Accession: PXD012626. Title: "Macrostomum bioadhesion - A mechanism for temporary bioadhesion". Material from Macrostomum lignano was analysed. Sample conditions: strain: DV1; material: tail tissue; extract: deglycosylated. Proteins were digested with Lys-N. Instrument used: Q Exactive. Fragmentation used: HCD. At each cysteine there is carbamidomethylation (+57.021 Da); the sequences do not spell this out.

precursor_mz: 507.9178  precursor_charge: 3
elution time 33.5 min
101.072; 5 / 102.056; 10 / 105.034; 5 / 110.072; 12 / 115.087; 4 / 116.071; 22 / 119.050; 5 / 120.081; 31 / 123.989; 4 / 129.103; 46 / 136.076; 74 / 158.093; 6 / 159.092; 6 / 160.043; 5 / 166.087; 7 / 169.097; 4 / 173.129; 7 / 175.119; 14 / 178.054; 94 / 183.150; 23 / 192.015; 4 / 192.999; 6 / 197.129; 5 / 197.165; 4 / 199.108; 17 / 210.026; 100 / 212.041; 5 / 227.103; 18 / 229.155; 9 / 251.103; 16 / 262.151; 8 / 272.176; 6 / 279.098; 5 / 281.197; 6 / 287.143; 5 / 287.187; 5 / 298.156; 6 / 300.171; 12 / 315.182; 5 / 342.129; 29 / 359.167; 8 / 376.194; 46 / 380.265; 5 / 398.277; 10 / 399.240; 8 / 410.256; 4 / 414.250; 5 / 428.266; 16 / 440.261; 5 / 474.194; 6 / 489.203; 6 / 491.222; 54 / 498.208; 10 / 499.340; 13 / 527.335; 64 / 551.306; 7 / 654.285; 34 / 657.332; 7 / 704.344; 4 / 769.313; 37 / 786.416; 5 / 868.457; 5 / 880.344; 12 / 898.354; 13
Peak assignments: 136.08 -> immonium Y; 527.34 -> b4; 491.22 -> y4; 376.19 -> y3; 769.31 -> y6; 654.29 -> y5; 342.13 -> int(PED); 227.10 -> int(PE); 199.11 -> int(PE-CO); 251.10 -> int(DY-CO); 428.27 -> b3; 175.12 -> y1; 499.34 -> a4; 898.35 -> y7; 880.34 -> y7-H2O; 300.17 -> int(WI); 102.06 -> immonium E; 498.21 -> y8++; 399.24 -> int(WIV); 262.15 -> y2; 359.17 -> y3-NH3; 489.20 -> y8-H2O++; 272.18 -> int(WI-CO); 298.16 -> b2-NH3; 158.09 -> b2++; 159.09 -> immonium W; 474.19 -> y4-NH3; 315.18 -> b2; 868.46 -> b7; 197.13 -> int(VP); 279.10 -> int(DY); 287.19 -> a2; 410.26 -> b3-H2O
Leading candidate: KWIVPEDYDNSR
Assignment confidence: high, 99%
Chemical formula: C68H100N18O22 | Calculated monoisotopic mass: 1520.7260 Da | Measured neutral mass: 1520.732 Da | Order taken from the database: K1-W2